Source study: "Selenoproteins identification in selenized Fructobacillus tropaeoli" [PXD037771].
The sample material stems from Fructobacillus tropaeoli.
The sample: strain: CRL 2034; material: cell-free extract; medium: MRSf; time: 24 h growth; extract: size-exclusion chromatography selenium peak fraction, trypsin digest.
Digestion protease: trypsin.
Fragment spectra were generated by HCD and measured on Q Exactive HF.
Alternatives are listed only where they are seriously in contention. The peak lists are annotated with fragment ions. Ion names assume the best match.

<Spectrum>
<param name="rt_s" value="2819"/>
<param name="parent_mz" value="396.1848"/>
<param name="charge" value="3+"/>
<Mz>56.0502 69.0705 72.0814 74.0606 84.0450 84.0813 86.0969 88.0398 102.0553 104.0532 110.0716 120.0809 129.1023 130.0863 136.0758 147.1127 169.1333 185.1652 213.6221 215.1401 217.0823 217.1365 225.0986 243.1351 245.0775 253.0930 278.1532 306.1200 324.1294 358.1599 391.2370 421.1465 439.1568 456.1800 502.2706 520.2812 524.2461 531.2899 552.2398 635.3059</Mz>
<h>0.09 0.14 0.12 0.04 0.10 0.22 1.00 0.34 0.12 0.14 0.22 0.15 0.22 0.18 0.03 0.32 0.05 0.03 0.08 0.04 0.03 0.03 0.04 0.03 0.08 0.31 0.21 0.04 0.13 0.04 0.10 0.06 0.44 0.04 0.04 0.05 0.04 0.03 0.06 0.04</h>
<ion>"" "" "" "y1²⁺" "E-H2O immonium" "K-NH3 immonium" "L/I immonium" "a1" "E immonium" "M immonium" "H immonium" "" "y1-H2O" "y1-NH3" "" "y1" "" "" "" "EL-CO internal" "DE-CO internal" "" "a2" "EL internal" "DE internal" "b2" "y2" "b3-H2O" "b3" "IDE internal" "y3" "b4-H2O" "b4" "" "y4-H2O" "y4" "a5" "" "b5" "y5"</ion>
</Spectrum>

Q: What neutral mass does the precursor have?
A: Subtract 1.00728 from the m/z and multiply the result by 3: 1185.533 Da.

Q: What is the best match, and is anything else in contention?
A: DHADIDELMK (confidence 99%)

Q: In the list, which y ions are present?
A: y1, y2, y3, y4 and y5.

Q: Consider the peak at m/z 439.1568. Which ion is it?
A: Peak m/z 439.1568 -> b4: the first 4 residues (DHAD), charge 1+.

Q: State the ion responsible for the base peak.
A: At m/z 86.0969 the ion is L/I immonium, which denotes the immonium ion of leucine or isoleucine.

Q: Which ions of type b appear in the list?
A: b2, b3, b4 and b5.